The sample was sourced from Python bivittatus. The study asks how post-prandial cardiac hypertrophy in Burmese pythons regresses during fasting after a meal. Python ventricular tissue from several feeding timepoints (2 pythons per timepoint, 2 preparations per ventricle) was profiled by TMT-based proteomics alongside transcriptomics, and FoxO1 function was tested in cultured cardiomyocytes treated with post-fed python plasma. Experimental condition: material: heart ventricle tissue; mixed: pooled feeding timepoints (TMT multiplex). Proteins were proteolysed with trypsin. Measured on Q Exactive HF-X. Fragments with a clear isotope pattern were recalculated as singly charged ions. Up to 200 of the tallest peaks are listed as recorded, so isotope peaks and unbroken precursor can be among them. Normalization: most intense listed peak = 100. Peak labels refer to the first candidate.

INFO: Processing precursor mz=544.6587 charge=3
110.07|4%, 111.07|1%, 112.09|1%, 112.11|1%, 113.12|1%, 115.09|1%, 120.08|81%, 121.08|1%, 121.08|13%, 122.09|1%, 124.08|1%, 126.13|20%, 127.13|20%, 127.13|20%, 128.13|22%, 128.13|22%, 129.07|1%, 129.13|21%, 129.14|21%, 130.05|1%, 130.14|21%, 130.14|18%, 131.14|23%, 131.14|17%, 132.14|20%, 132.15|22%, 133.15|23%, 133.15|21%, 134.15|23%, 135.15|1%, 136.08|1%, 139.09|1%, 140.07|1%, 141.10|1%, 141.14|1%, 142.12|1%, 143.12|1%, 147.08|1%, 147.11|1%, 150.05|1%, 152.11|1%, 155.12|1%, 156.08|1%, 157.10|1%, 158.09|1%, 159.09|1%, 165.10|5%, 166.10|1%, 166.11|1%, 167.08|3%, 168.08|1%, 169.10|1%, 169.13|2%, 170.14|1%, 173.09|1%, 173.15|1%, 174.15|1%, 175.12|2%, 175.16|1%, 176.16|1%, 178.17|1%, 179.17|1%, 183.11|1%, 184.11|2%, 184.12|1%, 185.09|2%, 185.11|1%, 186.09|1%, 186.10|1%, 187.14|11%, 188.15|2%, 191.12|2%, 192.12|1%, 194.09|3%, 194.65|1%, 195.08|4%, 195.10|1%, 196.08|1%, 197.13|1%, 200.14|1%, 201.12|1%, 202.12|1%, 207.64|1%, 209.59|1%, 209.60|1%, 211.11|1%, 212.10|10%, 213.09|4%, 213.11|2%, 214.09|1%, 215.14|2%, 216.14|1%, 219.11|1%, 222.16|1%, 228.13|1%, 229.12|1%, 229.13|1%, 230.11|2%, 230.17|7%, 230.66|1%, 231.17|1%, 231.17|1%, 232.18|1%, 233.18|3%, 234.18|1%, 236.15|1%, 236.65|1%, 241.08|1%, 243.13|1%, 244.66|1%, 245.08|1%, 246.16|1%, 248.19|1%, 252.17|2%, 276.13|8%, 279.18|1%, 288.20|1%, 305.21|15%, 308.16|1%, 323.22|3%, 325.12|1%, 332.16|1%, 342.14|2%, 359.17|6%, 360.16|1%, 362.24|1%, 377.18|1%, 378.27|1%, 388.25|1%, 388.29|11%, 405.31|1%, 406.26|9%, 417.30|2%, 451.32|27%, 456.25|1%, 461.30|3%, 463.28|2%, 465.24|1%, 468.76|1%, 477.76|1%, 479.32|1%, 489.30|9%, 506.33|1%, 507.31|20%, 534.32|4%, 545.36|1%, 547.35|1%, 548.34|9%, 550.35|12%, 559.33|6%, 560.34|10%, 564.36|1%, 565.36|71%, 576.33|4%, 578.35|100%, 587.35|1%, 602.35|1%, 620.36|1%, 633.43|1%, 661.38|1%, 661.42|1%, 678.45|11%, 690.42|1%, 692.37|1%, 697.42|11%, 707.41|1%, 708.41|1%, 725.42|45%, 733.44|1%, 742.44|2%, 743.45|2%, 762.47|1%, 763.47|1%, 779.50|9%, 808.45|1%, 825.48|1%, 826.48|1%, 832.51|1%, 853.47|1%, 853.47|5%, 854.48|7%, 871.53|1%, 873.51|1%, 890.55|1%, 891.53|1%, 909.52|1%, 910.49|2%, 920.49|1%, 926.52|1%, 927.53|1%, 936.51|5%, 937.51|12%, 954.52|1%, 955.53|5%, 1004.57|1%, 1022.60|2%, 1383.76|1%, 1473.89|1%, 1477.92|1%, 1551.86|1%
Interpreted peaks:
451.32  y1
565.36  y2
678.45  y3
779.50  y4
406.26  b1
507.31  b2
578.35  b3
725.42  b4
853.47  b5
954.52  b6
547.35  y2-H2O
548.34  y2-NH3
661.42  y3-NH3
762.47  y4-NH3
489.30  b2-H2O
560.34  b3-H2O
707.41  b4-H2O
936.51  b6-H2O
378.27  a1
479.32  a2
550.35  a3
697.42  a4
825.48  a5
926.52  a6
173.09  internal TA
187.14  internal TI-CO
191.12  internal AF-CO
197.13  internal TI-H2O
200.14  internal IN-CO
202.12  internal QT-CO
212.10  internal QT-H2O
215.14  internal TI
219.11  internal AF
228.13  internal IN
230.11  internal QT
276.13  internal FQ
359.17  internal FQT-H2O
377.18  internal FQT
120.08  imm F
305.21  whole tag
126.13  reporter ion
127.13  reporter ion
127.13  reporter ion
128.13  reporter ion
128.13  reporter ion
129.13  reporter ion
129.14  reporter ion
130.14  reporter ion
130.14  reporter ion
131.14  reporter ion
131.14  reporter ion
132.14  reporter ion
132.15  reporter ion
133.15  reporter ion
133.15  reporter ion
134.15  reporter ion
135.15  reporter ion
121.08  imm F 13C
122.09  imm F 13C2
188.15  internal TI-CO 13C
192.12  internal AF-CO 13C
213.11  internal QT-H2O 13C
216.14  internal TI 13C
Likeliest peptide: [+304.2071]-TTAFQTINK[+304.2071] - confident
Modified residues: a TMTpro tag on the N-terminus and a TMTpro tag on K9 | Chemical formula: C61[13C]14H124N14[15N]4O21 | Calculated monoisotopic mass: 1630.9540 Da | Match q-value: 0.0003 | Protein: Monocarboxylate transporter 1 (SLC16A1, A0A9F2QXL6) | Protein's organism: Python bivittatus | Neutral mass: 1630.954 Da | Order not fixed by the main ion series: none